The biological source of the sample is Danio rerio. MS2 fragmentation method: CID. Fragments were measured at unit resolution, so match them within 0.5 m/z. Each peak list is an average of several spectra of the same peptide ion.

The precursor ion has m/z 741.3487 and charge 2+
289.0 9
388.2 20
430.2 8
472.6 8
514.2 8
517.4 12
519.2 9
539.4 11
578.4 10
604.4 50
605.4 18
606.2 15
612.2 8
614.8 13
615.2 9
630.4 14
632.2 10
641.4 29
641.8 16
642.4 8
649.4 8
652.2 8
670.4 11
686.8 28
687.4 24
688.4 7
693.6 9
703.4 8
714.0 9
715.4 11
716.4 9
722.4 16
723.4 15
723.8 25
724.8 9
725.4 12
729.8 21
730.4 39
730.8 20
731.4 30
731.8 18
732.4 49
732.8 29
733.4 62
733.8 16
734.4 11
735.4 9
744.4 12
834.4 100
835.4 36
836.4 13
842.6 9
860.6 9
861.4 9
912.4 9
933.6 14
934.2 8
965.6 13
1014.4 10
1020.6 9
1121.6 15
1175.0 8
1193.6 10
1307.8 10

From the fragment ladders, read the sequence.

Precursor: m/z 741.3487; charge: 2+; neutral mass: 1480.683 Da.

Stepping through the y ions from the C-terminus, beginning from water plus a proton (19.018):
y? 388.2: +369.2 = a gap, left open
y? 517.4: +129.2 = E
y? 604.4: +87.0 = S
y? 733.4: +129.0 = E
y? 834.4: +101.0 = T
y? 933.6: +99.2 = V
y? 1020.6: +87.0 = S
y? 1121.6: +101.0 = T
Gap from the last y ion to MH+: 360.1 = a gap, left open

b ladder as read from the N-terminus, with a proton (1.007) as the base:
b? 965.6: +964.6 = a gap, left open
b? 1193.6: +228.0 = a gap (could be D + L/I, or E + V, or M + P, or N + N, in either order)
MH+ minus water minus the last b ion: 270.1 = a gap (could be N + R, in either order)

b 1193.6 plus y 388.2 differs from the neutral mass plus two protons by 99.1 = V

These singly charged ions give only part of the sequence: [360.1]TSVTESEV[270.1].

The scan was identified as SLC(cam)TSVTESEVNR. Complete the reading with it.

360.1 Da is SLC(cam), whose residues add up to 360.147.
270.1 Da is NR, whose residues add up to 270.144.
Whole peptide: calculated 1480.683 Da, measured 1480.683.

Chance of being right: 99%
Annotation: 388.2 = y3; 517.4 = y4; 604.4 = y5; 605.4 = y5 isotope; 630.4 = b6-H2O; 641.4 = y11++; 715.4 = y6-H2O; 732.4 = p-H2O++; 733.4 = y6; 834.4 = y7; 835.4 = y7 isotope; 933.6 = y8; 965.6 = b9; 1020.6 = y9; 1121.6 = y10; 1193.6 = b11